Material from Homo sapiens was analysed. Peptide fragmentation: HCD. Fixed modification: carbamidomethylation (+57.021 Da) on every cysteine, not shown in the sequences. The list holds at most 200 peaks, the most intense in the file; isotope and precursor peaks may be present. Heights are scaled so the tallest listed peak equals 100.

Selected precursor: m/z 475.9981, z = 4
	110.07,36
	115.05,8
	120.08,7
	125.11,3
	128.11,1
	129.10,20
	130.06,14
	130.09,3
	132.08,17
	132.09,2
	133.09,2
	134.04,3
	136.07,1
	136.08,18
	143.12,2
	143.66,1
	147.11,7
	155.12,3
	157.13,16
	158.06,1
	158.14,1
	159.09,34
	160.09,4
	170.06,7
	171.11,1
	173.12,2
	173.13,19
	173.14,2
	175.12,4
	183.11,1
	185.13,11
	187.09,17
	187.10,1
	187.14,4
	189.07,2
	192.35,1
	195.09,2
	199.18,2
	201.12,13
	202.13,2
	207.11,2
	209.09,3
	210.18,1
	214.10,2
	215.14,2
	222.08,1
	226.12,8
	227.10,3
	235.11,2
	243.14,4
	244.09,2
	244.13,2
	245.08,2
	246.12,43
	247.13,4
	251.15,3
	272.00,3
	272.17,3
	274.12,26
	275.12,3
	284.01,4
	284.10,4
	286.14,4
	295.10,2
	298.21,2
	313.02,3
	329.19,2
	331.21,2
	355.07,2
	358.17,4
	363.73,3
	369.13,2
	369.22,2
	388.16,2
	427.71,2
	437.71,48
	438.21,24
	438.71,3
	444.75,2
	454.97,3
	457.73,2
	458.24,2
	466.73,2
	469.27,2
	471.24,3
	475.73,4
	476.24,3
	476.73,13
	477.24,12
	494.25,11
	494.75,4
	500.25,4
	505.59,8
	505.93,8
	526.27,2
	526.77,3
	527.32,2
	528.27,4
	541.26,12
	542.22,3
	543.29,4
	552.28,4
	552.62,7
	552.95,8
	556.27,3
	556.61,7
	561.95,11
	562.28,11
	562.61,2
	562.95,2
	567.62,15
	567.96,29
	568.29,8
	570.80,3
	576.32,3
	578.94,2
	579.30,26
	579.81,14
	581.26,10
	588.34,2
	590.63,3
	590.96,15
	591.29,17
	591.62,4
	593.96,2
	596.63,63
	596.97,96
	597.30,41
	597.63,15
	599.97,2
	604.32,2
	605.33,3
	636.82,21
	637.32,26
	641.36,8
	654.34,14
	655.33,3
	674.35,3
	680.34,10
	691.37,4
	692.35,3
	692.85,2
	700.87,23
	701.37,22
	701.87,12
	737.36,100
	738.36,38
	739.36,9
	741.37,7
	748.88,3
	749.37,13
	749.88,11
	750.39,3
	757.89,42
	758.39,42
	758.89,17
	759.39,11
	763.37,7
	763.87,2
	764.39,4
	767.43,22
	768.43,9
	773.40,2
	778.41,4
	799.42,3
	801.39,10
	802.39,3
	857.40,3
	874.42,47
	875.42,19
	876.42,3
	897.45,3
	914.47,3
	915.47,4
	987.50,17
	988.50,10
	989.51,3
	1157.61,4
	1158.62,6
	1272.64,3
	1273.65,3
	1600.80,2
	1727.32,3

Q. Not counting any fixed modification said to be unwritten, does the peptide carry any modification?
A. No, none.

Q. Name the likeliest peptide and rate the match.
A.
  LSWNKDGILHGVRYQD (99%)

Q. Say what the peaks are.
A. [(737.36, "y6"), (596.97, "y15³⁺ 13C"), (596.63, "y15³⁺"), (437.71, "y7²⁺"), (874.42, "y7"), (246.12, "internal-SW-CO"), (758.39, "y13²⁺ 13C"), (757.89, "y13²⁺"), (597.30, "y15³⁺ 13C2"), (738.36, "y6 13C"), (110.07, "immonium H"), (159.09, "immonium W"), (567.96, "y14³⁺ 13C"), (637.32, "y11²⁺ 13C"), (579.30, "y10²⁺"), (274.12, "internal-SW"), (438.21, "y7²⁺ 13C"), (700.87, "y12²⁺"), (636.82, "y11²⁺"), (875.42, "y7 13C"), (173.13, "a2"), (136.08, "immonium Y"), (987.50, "y8"), (758.89, "y13²⁺ 13C2"), (567.62, "y14³⁺"), (597.63, "y15³⁺ 13C3"), (579.81, "y10²⁺ 13C"), (201.12, "b2"), (749.37, "y13-NH3²⁺"), (759.39, "y13²⁺ 13C3"), (749.88, "y13-NH3²⁺ 13C"), (494.25, "y8²⁺"), (801.39, "b7"), (581.26, "y4"), (680.34, "y5"), (988.50, "y8 13C"), (739.36, "y6 13C2"), (505.59, "y13³⁺"), (505.93, "y13³⁺ 13C"), (568.29, "y14³⁺ 13C2"), (160.09, "immonium W 13C"), (247.13, "internal-SW-CO 13C"), (1157.61, "y10"), (243.14, "internal-NK"), (286.14, "internal-DGI"), (358.17, "internal-NKD"), (494.75, "y8²⁺ 13C"), (275.12, "internal-SW 13C"), (876.42, "y7 13C2"), (438.71, "y7²⁺ 13C2"), (857.40, "y7-NH3"), (914.47, "b8"), (897.45, "b8-NH3"), (802.39, "b7 13C"), (1272.64, "y11"), (251.15, "internal-LH"), (748.88, "y13-H2O²⁺"), (134.04, "y1"), (989.51, "y8 13C2"), (692.35, "y12-NH3²⁺"), (244.13, "internal-KD"), (692.85, "y12-NH3²⁺ 13C"), (195.09, "internal-HG"), (245.08, "y2-NH3"), (143.12, "internal-GI-CO"), (202.13, "b2 13C"), (244.09, "y2-H2O"), (183.11, "b2-H2O"), (171.11, "internal-GI")]